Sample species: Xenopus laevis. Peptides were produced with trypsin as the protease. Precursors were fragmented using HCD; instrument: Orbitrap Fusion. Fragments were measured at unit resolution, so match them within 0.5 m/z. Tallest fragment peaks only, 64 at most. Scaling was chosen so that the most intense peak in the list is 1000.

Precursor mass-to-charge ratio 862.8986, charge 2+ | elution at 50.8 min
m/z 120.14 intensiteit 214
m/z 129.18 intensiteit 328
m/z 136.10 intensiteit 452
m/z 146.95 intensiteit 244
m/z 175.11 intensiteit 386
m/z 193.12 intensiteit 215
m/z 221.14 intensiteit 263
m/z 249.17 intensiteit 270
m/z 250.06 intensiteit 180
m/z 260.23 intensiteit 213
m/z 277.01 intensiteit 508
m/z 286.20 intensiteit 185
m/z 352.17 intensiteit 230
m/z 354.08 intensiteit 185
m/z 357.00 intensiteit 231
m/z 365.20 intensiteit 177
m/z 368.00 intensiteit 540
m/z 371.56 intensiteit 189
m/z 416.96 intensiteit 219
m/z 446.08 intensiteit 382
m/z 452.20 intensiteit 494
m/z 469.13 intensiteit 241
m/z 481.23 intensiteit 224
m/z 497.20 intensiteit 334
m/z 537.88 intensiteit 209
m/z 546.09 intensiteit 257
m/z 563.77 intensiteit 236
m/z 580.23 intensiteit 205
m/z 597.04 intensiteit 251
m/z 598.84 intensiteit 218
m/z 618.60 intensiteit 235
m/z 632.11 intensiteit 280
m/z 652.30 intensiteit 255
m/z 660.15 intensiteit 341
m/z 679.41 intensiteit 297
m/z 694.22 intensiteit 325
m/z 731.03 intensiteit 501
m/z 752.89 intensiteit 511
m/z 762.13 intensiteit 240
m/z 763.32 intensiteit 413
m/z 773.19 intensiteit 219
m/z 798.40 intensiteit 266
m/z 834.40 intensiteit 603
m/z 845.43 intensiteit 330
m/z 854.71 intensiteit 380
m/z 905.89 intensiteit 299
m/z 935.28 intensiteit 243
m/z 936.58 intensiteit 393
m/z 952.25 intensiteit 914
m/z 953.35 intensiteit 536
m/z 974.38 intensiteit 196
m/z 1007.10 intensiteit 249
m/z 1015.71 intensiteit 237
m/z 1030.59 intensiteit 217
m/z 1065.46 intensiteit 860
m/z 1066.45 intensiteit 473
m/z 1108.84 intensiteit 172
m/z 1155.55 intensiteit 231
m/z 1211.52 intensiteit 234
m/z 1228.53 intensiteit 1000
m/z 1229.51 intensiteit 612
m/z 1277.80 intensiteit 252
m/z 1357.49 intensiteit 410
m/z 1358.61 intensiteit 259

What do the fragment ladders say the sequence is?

The neutral mass is 1723.783 Da for the 2+ precursor at m/z 862.8986.

y series, read from the C-terminus, beginning at water plus a proton (19.018):
y1 175.11: +156.09 = R
y3 452.20: +277.09 = perhaps N + Y (order unknown)
y4 580.23: +128.03 = K/Q
y5 694.22: +113.99 = N
y7 952.25: +258.03 = perhaps E + E
y8 1065.46: +113.21 = L/I
y9 1228.53: +163.07 = Y
y10 1357.49: +128.96 = E
Gap from the last y ion to MH+: 367.30 = a gap that this step does not resolve

From the N-terminus, the b series, with one proton (1.007) as its origin:
b2 221.14: +220.13 = perhaps G + Y (order unknown)
b3 368.00: +146.86 = F
b4 497.20: +129.20 = E
b5 660.15: +162.95 = Y
b6 773.19: +113.04 = L/I

Combined: [220.13]FEYL[258.03]N(K/Q)[277.09]R. These steps give only the mass of each gap. L = Leu or Ile.

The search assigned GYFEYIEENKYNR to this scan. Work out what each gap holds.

220.13 = GY (calculated 220.085)
258.03 = EE (calculated 258.085)
277.09 = YN (calculated 277.106)
Whole peptide: calculated 1723.784 Da, measured 1723.783.

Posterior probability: 99%
Marked peaks:
  1228.53 y9+
  952.25 y7+
  1065.46 y8+
  1229.51 y9+ isotope
  834.40 y12++
  368.00 b3+
  953.35 y7+ isotope
  752.89 y11++
  452.20 y3+
  1066.45 y8+ isotope
  136.10 Y immonium
  1357.49 y10+
  175.11 y1+
  854.71 parent-NH3++
  660.15 b5+
  497.20 b4+
  694.22 y5+
  679.41 y10++
  632.11 a5+
  221.14 b2+
  1358.61 y10+ isotope
  935.28 y7-NH3+
  469.13 a4+
  1211.52 y9-NH3+
  773.19 b6+
  193.12 a2+
  120.14 F immonium
  580.23 y4+